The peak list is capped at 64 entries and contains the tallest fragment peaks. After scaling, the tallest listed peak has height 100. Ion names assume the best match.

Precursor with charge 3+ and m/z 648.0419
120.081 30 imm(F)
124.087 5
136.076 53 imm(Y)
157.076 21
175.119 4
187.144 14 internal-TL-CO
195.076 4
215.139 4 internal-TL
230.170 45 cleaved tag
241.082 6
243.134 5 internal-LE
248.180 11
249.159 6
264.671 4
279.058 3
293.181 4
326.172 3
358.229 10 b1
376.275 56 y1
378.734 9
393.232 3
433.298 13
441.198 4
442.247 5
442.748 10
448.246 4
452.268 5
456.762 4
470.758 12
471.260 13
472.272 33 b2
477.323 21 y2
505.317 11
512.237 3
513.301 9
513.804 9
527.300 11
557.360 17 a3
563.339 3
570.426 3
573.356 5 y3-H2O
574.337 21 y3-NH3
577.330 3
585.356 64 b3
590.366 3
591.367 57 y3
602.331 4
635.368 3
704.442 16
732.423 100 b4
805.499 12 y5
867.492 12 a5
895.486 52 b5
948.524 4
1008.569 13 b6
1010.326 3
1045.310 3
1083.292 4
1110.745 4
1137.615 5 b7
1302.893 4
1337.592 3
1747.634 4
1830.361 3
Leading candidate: [TMT6plex]-QNLFYLETLNTK[TMT6plex]
Assignment confidence: 99%
PTMs: a TMT 6/10/11-plex tag on the N-terminus and a TMT 6/10/11-plex tag on K12
Elemental formula: C84[13C]8H146N18[15N]2O25
Error: +3.2 ppm
Cleavages seen: 10 of 11
Species: Homo sapiens
Order not shown by the fragments: T8-L9

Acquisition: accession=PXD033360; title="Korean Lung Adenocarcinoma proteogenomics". organism=Homo sapiens. Sample details: material: lung tissue; clinical group: never-smoker lung adenocarcinoma without EGFR or ALK alteration; extract: tryptic peptides, high-pH reversed-phase fraction, global proteome; fraction: 12. Proteolysis was carried out with trypsin. These are HCD spectra acquired on Q Exactive.